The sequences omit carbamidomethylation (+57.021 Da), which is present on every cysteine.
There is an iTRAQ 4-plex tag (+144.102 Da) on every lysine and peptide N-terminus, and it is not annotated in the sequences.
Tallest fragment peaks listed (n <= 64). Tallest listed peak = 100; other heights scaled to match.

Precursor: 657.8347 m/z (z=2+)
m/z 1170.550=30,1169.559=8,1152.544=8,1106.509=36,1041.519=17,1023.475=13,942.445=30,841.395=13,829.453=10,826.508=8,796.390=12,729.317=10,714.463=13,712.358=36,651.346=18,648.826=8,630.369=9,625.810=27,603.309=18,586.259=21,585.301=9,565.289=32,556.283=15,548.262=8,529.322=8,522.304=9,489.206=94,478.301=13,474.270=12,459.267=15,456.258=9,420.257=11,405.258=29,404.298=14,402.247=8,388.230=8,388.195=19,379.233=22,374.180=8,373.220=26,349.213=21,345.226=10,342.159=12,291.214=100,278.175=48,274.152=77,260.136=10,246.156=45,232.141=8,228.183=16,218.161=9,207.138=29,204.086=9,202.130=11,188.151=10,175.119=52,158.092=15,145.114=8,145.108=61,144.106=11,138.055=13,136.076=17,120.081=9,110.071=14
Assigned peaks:
291.214,y1 +K
405.258,y2 +N
565.289,y3 +C
712.358,y4 +F
841.395,y5 +E
942.445,y6 +T
1041.519,y7 +V
274.152,b1 +E
373.220,b2 +V
474.270,b3 +T
603.309,b4 +E
388.230,y2-NH3
548.262,y3-NH3
456.258,b3-H2O
585.301,b4-H2O
246.156,a1
345.226,a2
648.826,precursor-H2O++
120.081,immonium F
145.108,cleaved tag
Call: EVTEFCNK, probability 99%
Precursor error: +1.5 ppm
Intensity explained: 42%
Backbone bonds with an ion: 7 of 7
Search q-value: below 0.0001
Organism: Mus musculus
Neutral mass: 1313.655 Da

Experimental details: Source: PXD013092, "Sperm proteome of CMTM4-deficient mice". Species: Mus musculus. Conditions of this sample: material: sperm; itraq mix: Cmtm4 knockout and wild type. The peptides come from proteins digested with trypsin. Instrument: Q Exactive.